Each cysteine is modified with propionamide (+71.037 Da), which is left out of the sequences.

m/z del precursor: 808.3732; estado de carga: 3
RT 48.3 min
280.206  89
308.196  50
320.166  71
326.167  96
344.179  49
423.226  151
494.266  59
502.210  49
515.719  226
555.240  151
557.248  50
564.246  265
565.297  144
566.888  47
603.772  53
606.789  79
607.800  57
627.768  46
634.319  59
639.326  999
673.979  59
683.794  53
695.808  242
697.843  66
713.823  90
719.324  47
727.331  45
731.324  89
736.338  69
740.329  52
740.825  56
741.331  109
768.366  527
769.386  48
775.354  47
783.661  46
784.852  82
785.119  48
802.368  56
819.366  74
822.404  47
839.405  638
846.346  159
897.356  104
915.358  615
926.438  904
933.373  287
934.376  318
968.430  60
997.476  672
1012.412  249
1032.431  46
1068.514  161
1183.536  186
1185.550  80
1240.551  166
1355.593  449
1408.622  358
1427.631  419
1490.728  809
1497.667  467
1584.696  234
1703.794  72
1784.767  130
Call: TATCHSSSSPPIDAASAEPYGFR, probability 99%
Modifications: only the fixed ones
Elemental formula: C103H155N29O37S
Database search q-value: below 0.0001
Protein match: Microtubule-associated protein 1B (MAP1B, P46821)
Observed mass: 2422.098 Da
Fragment annotation: y5 639.326; y5^2 320.166; y6 768.366; y7 839.405; y8 926.438; y9 997.476; y10 1068.514; y11 1183.536; y14 1490.728; b8 846.346; b9 933.373; b10^2 515.719; b11^2 564.246; b12 1240.551; b13 1355.593; b14^2 713.823; b15 1497.667; b16 1584.696; b18 1784.767; b9-18 915.358; b10-18 1012.412; b11-18^2 555.240; b14-18 1408.622; b15-18^2 740.329; b17-18^2 819.366; parent-18^3 802.368; int PPI 308.196; int PPID 423.226; int PPIDAA 565.297; b15-18^2 M+1 740.825; b9 M+1 934.376

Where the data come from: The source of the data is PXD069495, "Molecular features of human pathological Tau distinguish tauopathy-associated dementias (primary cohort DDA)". This sample is of Homo sapiens origin. Experimental condition: material: cerebral cortex; clinical group: Alzheimer disease; extract: sarkosyl-insoluble fraction. Digestion enzyme: trypsin. Spectrometer: timsTOF Pro.